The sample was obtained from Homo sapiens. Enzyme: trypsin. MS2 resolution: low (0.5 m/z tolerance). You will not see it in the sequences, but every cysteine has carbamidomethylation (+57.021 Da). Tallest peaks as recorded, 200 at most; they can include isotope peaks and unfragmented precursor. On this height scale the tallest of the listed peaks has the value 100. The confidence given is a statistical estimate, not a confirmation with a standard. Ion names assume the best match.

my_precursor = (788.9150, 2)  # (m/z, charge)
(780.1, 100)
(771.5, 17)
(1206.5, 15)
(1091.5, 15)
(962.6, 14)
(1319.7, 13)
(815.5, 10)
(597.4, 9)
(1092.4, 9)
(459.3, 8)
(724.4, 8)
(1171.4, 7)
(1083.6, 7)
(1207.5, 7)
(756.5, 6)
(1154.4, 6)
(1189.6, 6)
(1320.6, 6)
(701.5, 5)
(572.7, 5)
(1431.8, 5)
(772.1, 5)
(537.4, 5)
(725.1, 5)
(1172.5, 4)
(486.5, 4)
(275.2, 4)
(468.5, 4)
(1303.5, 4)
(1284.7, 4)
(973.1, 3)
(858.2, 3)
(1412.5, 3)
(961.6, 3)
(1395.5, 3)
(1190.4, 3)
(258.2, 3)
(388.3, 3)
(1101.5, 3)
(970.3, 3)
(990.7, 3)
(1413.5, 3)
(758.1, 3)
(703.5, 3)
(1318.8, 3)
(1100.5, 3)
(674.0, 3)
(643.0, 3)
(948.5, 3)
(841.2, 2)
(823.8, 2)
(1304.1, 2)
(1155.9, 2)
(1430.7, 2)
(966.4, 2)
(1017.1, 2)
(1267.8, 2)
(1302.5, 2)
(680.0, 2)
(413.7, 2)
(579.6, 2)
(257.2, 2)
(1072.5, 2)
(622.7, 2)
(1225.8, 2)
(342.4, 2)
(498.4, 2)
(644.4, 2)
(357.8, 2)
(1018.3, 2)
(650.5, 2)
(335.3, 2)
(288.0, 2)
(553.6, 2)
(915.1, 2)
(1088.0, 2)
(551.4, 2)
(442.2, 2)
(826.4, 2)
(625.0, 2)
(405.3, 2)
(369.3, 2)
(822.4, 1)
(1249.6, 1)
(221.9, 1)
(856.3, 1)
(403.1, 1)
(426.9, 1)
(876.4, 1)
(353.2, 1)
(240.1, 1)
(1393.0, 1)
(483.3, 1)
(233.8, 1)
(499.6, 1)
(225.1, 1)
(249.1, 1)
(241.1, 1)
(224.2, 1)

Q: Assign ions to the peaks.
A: y2 +QK (275.2); y3 +I (388.3); y4 +A (459.3); y6 +EL (701.5); y7 +N (815.5); y8 +F (962.6); y9 +E (1091.5); y10 +D (1206.5); y11 +L (1319.7); b12 (1430.7); b5-H2O (597.4); b9-H2O (1100.5); b9-NH3 (1101.5); b11-H2O (1284.7); parent-H2O++ (780.1); y9 M+1 (1092.4); y10 M+1 (1207.5); y11 M+1 (1320.6)

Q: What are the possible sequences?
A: EKLDEFNELAIQK
Estimated confidence: 0.99
Close rivals: nothing close

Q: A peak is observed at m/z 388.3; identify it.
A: The peak at m/z 388.3 comes from y3, that is, the last 3 residues (IQK), charge 1+.

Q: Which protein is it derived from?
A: Pericentrin (PCNT, O95613), residues 1538 to 1550.